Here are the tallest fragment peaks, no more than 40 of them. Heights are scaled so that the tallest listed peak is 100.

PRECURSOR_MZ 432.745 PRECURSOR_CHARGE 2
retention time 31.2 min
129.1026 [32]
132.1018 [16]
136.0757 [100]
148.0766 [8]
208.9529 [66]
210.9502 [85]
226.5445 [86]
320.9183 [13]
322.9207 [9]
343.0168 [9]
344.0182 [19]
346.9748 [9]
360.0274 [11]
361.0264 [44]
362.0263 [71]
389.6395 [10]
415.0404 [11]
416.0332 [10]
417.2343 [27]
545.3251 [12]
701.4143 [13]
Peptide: YGVKPSTL, probability 85%
Molecular formula: C40H65N9O12
Matched intensity: 26%
Bond coverage: 4 of 7
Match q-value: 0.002
Taxon: Fervidobacterium islandicum
Neutral mass: 863.475 Da
Cleavage: one end was not made by the enzyme
Matched peaks: 136.0757 Y immonium, 417.2343 y4, 132.1018 y1, 701.4143 y7, 545.3251 y5

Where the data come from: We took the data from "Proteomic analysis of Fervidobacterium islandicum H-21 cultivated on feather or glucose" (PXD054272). This sample is of Fervidobacterium islandicum origin. Experimental condition: strain: H-21; genome: CP126499. The digest was prepared with trypsin. Instrument | Orbitrap Exploris 480.